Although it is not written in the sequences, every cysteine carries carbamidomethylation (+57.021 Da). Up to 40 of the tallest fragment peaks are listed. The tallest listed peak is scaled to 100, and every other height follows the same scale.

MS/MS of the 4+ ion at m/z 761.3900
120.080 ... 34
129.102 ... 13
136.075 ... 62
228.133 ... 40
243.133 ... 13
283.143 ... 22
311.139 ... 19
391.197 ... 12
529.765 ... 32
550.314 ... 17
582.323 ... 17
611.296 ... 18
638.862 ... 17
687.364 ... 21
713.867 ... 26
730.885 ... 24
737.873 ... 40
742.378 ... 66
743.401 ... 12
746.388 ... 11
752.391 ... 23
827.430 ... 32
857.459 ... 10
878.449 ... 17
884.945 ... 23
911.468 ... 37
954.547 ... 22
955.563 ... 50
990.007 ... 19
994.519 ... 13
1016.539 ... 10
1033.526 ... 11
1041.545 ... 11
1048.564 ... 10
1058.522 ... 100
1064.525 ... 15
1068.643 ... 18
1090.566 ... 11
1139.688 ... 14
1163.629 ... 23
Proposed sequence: YFVLM(ox)GHLSPLDGIGPDDIGLDRLEQR (prob. 90%)
Mods: oxidation on M5
Molecular formula: C135H212N36O42S
Calculated mass: 3041.5281 Da
Error: +0.9 ppm
Backbone bonds with an ion: 9 of 26
Neutral mass: 3041.531 Da
Order not fixed by the main ion series: Y1-F2, L4-L8, P10-L11, G13-I14, P16-D18, I19-R27
Peak labels: imm. F = 120.080 | imm. Y = 136.075 | int GIG = 228.133 | int LE = 243.133 | a_2 = 283.143 | b_2 = 311.139 | y_9^2+ = 550.314 | y_12^2+ = 713.867 | y_13^2+ = 742.378 | y_15^2+ = 827.430 | y_24^3+ = 878.449 | y_16^2+ = 884.945 | y_25^3+ = 911.468 | y_18^2+ = 990.007 | y_19^2+ = 1033.526 | b_9 = 1064.525

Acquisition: The protease used was trypsin. Fragmentation was carried out by HCD, with LTQ Orbitrap Elite as the instrument.